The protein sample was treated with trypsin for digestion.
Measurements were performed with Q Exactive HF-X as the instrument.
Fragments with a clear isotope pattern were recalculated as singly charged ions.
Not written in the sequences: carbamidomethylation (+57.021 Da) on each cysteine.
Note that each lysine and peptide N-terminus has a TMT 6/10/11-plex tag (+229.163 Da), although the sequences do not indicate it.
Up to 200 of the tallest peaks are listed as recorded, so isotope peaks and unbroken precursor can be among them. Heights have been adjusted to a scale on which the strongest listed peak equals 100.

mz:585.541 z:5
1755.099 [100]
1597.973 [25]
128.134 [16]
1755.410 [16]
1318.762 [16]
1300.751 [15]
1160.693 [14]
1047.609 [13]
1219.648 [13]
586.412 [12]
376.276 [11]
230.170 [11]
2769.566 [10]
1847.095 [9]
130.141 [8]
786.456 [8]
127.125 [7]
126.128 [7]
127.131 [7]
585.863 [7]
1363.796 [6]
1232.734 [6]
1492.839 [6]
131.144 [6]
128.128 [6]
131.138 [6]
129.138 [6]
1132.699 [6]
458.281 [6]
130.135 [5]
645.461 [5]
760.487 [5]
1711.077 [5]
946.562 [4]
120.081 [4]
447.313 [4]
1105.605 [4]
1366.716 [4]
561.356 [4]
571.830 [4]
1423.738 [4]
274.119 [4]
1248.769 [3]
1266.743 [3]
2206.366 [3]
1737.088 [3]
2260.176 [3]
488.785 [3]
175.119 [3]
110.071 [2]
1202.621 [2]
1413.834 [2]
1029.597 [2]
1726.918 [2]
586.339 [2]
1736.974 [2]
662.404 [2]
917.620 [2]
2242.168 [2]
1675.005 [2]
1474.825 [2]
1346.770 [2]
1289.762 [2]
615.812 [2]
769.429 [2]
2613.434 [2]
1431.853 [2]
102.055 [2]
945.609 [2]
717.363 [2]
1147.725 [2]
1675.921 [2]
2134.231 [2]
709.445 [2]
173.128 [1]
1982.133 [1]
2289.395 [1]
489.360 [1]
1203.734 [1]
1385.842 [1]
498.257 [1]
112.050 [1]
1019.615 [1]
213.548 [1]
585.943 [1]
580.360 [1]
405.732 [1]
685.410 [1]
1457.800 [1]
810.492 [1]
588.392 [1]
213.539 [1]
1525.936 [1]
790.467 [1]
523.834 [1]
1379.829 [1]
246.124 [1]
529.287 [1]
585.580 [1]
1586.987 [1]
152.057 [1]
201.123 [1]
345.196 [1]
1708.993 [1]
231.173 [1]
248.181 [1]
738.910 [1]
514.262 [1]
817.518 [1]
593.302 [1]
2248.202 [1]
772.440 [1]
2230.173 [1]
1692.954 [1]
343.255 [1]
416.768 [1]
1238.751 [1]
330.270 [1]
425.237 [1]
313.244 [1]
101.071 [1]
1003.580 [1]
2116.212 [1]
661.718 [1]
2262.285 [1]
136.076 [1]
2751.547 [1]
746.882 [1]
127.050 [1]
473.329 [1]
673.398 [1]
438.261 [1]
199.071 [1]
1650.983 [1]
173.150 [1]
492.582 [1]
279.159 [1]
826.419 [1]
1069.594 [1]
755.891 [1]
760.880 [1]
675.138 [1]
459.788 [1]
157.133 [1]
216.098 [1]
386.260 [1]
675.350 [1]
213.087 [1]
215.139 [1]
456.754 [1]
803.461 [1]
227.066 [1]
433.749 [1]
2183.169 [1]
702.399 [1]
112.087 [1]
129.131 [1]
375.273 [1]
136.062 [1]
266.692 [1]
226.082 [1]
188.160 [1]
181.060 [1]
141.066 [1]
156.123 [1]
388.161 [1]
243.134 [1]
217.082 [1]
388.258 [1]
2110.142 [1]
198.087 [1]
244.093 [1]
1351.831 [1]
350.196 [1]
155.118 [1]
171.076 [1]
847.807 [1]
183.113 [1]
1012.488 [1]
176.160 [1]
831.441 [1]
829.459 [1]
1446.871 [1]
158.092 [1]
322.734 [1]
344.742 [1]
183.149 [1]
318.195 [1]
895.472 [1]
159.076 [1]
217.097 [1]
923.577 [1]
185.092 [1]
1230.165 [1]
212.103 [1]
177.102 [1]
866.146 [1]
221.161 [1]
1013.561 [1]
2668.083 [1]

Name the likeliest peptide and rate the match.
1) EKTETLASLEDTKQTNAK (confidence 0.99)

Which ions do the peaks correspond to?
101.071,immonium Q
102.055,immonium E
126.128,reporter
127.125,reporter
127.131,reporter
128.128,reporter
128.134,reporter
129.131,reporter
129.138,reporter
130.135,reporter
130.141,reporter
131.138,reporter
131.144,reporter
230.170,tag ion
231.173,tag ion isotope
376.276,y1
447.313,y2
561.356,y3
662.404,y4
673.398,y8-18^2
702.399,internal-DTKQ
790.467,y5
803.461,y10^2
817.518,b3
829.459,b11-18^2
946.562,b4
1019.615,a5
1029.597,b5-18
1047.609,b5
1132.699,a6
1147.725,y6
1160.693,b6
1248.769,y7
1300.751,b8-18
1318.762,b8
1346.770,y8-17
1363.796,y8
1413.834,b9-18
1431.853,b9
1474.825,y9-18
1492.839,y9
1675.921,b11
1692.954,y11
2116.212,b13-18
2134.231,b13
2262.285,b14

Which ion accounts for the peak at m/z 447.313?
The peak at m/z 447.313 is y2: the last 2 residues (AK), charge 1+.

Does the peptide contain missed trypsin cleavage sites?
missed=2; after K2 and K13.

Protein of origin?
CAP-Gly domain-containing linker protein 1 (CLIP1, P30622), residues 1101 to 1118.

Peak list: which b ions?
b3, b4, b5, b6, b8, b9, b11, b13 and b14.